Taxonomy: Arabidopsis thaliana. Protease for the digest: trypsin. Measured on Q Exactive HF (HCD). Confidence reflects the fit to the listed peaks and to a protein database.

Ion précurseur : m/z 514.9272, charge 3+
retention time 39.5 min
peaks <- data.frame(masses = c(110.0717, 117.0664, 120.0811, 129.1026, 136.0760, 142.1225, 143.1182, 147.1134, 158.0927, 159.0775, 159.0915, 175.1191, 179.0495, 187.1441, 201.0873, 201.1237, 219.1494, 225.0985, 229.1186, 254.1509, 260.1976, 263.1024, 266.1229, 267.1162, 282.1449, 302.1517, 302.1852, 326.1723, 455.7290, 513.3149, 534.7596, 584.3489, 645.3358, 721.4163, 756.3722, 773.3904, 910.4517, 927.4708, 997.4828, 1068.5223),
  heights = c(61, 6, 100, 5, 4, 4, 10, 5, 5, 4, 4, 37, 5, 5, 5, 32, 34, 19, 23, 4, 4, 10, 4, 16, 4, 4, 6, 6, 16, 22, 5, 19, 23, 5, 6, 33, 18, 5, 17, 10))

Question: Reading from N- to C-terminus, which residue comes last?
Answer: Arginine (R).

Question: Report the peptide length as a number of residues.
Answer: Its length is 13 residues.

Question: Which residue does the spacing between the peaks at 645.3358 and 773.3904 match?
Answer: The residue mass of glutamine (Q) is 128.0586, which matches the gap of 128.0546.

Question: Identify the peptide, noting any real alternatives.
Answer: {"VFDLASHQNQLDR": "very strong"}

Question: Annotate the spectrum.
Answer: 110.0717 imm(H), 120.0811 imm(F), 158.0927 y1-NH3, 159.0775 int(AS), 175.1191 y1, 201.1237 int(DL-CO), 219.1494 a2, 225.0985 int(SH), 229.1186 int(DL), 263.1024 int(FD), 266.1229 int(HQ), 455.7290 y7^2, 534.7596 y9^2, 645.3358 y5, 756.3722 y6-NH3, 773.3904 y6, 910.4517 y7, 997.4828 y8, 1068.5223 y9

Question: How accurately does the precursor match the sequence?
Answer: Theoretical m/z 514.9268; mass error +0.7 ppm.

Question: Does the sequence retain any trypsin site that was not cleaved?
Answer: No.

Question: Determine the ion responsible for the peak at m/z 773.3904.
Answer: The peak at m/z 773.3904 belongs to y6, i.e. the last 6 residues (QNQLDR), charge 1+.

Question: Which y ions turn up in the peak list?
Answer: y1, y5, y6, y7, y8 and y9.